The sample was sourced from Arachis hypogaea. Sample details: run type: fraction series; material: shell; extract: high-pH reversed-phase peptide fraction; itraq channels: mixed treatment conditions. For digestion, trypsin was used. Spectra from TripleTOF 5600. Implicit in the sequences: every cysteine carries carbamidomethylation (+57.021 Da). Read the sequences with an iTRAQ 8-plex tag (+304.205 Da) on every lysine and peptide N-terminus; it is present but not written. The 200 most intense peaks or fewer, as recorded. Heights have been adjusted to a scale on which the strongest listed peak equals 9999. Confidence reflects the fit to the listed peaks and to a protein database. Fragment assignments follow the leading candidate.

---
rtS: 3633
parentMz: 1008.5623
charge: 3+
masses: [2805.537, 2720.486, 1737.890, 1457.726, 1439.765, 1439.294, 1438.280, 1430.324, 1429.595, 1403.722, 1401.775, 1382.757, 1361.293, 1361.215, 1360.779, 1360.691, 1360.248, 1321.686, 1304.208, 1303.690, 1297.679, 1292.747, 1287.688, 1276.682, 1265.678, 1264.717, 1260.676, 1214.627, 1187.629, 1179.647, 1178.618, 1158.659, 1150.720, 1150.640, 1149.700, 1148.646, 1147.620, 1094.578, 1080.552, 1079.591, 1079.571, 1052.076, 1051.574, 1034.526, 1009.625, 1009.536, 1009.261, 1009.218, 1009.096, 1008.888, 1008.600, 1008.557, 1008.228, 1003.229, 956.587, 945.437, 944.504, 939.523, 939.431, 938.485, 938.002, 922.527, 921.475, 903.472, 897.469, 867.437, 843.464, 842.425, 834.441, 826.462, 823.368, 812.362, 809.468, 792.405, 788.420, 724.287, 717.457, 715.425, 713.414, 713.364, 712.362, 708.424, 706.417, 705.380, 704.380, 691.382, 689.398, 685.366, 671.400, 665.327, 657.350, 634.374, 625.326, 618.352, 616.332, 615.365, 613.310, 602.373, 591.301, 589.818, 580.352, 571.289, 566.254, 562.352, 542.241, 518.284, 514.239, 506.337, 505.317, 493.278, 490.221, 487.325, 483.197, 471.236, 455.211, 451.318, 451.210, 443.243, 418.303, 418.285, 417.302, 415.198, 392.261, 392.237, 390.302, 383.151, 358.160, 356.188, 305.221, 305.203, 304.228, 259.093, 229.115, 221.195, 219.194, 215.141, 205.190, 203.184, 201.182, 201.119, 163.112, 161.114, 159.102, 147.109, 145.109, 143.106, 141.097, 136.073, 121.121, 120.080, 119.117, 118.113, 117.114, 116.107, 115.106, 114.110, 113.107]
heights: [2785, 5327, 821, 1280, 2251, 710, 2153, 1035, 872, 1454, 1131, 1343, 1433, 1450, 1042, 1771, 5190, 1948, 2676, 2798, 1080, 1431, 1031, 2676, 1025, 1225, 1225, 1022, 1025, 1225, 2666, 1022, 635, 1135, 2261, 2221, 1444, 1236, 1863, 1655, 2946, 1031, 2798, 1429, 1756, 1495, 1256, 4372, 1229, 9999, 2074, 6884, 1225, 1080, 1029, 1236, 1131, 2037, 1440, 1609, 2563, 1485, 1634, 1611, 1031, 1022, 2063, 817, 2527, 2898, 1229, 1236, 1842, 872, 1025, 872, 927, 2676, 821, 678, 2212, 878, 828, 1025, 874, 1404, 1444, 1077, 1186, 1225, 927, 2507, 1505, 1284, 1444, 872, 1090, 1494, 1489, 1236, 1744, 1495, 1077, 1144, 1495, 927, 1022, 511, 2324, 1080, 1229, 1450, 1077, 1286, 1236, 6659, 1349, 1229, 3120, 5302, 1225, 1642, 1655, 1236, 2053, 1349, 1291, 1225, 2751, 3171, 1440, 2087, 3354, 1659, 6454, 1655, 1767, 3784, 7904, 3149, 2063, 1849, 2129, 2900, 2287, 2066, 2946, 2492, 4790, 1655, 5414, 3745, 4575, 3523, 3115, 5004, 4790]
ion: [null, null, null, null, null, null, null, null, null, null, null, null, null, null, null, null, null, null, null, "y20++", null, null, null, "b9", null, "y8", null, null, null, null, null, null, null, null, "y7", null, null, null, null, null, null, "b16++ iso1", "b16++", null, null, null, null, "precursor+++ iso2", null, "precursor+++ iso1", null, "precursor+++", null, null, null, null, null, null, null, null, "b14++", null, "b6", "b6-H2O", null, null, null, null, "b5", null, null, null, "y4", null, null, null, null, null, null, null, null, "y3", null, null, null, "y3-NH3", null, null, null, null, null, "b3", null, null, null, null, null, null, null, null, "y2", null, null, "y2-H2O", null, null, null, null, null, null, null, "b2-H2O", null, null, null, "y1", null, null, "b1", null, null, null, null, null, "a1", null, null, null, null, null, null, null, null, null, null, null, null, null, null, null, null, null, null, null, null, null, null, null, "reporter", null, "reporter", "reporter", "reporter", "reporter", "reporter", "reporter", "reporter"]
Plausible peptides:
- LSEAESLLEIVRDDLNLTQEK - firm, 99%
Mods: only the fixed ones; Molecular formula: C117[13C]14H223N33[15N]2O45; Precursor mass error: +0.1 ppm; Matched intensity: 32%; Bonds covered: 12 of 20; Order not fixed by the main ion series: S2-E3, A4-E5, L7-E9, I10-D13, L15-N16